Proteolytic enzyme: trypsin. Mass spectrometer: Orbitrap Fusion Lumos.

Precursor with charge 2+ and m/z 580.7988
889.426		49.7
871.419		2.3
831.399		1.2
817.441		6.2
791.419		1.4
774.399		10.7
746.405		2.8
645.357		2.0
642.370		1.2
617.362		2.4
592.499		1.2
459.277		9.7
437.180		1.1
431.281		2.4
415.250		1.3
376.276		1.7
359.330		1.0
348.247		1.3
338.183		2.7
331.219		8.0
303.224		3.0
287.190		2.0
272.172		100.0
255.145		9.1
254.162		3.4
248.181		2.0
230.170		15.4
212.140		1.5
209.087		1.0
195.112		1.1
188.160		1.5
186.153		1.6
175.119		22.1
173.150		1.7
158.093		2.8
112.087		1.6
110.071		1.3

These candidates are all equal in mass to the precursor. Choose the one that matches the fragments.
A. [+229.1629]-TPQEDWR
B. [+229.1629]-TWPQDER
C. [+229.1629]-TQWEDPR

Which one? C, [+229.1629]-TQWEDPR. Matches among the b and y ions: 2 for A, 2 for B and 7 for C.

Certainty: high, 99%
Ions assigned: y(2) (272.172); b(5) (889.426); y(1) (175.119); cleaved tag (230.170); b(4) (774.399); b(2) (459.277); y(2)-NH3 (255.145); b(1) (331.219); y(2)-H2O (254.162); a(1) (303.224); y(1)-NH3 (158.093); a(4) (746.405); a(3) (617.362); a(2) (431.281); b(5)-H2O (871.419); b(3) (645.357); imm. R-NH3 (112.087)